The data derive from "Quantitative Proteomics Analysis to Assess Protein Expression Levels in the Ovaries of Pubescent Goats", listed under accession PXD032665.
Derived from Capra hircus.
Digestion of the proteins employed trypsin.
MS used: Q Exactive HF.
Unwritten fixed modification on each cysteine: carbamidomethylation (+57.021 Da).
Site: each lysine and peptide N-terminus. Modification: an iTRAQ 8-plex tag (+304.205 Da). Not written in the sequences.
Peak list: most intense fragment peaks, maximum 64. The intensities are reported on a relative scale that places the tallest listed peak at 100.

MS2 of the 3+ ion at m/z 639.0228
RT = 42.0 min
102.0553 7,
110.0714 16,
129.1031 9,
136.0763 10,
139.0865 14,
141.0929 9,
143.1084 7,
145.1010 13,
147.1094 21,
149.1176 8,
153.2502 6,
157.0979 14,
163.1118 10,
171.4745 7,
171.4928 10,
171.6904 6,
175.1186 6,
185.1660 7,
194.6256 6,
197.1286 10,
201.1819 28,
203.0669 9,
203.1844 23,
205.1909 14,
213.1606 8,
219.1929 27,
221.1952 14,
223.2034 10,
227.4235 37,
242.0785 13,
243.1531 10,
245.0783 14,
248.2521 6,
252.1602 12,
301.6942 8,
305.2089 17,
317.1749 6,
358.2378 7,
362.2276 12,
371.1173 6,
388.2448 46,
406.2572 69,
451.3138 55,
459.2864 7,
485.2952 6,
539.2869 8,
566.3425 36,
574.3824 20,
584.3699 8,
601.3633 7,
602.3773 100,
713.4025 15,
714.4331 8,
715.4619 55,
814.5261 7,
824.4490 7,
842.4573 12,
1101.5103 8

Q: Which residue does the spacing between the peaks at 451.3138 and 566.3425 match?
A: The separation is 115.0287, consistent with aspartate (D) at residue mass 115.0269.

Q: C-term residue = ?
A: Lysine, K.

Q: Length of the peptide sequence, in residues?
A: Its length is 12 residues.

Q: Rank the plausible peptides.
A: {"TPVLVGSDEFDK": "99%"}

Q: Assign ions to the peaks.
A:
y1 451.3138
y2 566.3425
y3 713.4025
y4 842.4573
b1 406.2572
b3 602.3773
b4 715.4619
b5 814.5261
y4-H2O 824.4490
b2-H2O 485.2952
b3-H2O 584.3699
a3 574.3824
int(VG) 157.0979
int(PV) 197.1286
int(SD) 203.0669
immonium E 102.0553
cleaved tag 305.2089

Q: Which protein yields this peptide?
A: Eukaryotic translation initiation factor 2-alpha kinase 3 (A0A8C2NZB3), residues 440 to 451 (other genes whose proteins hold it: 7).

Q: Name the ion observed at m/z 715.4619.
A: You are looking at b4 at m/z 715.4619, which corresponds to the first 4 residues (TPVL), charge 1+.

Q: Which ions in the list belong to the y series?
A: y1, y2, y3 and y4.

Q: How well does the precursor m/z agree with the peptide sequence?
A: Calculation gives m/z 639.0259, hence an error of -4.9 ppm.